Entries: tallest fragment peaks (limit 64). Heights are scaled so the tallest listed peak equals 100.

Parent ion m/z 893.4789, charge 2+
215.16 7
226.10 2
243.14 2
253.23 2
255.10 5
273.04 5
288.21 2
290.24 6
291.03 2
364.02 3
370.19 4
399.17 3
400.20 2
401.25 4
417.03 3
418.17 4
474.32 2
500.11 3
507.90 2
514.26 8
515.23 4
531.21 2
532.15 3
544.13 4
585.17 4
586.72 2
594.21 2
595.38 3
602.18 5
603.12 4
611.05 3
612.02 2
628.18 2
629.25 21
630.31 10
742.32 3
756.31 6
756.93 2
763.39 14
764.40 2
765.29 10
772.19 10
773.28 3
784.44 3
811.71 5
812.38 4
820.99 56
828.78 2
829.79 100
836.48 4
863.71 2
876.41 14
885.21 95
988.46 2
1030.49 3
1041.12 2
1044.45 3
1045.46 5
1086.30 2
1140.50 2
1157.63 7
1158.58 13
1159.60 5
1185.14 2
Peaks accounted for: y3 +RDK at 418.17, y4 +L at 531.21, y5 +A at 602.18, y10 at 1044.45, y11 +L at 1157.63, b2 +EL at 243.14, b3 +R at 399.17, b4 +D at 514.26, b5 +D at 629.25, b6 +L at 742.32, y3-NH3 at 401.25, a2 at 215.16, y14-H2O++ or b14++ at 763.39, b5 13C at 630.31
Interpretation: ELRDDLGSQAVALRDK (confidence 0.99)
Calculated monoisotopic mass: 1784.9381 Da
Matched intensity: 18%
Cleavages seen: 8 of 15
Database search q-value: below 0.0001
Neutral mass: 1784.943 Da

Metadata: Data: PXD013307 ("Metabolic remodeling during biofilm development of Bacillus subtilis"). In terms of species, the sample is from Bacillus subtilis subsp. subtilis NCIB 3610 = ATCC 6051 = DSM 10. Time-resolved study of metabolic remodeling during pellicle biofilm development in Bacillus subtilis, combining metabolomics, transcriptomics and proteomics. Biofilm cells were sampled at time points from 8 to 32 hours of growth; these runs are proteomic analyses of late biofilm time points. Sample conditions: strain: NCIB 3610; material: pellicle biofilm cells; time: 28 h. Peptides were produced with trypsin as the protease. The method of fragmentation was HCD. Fragments were measured at unit resolution, so match them within 0.5 m/z.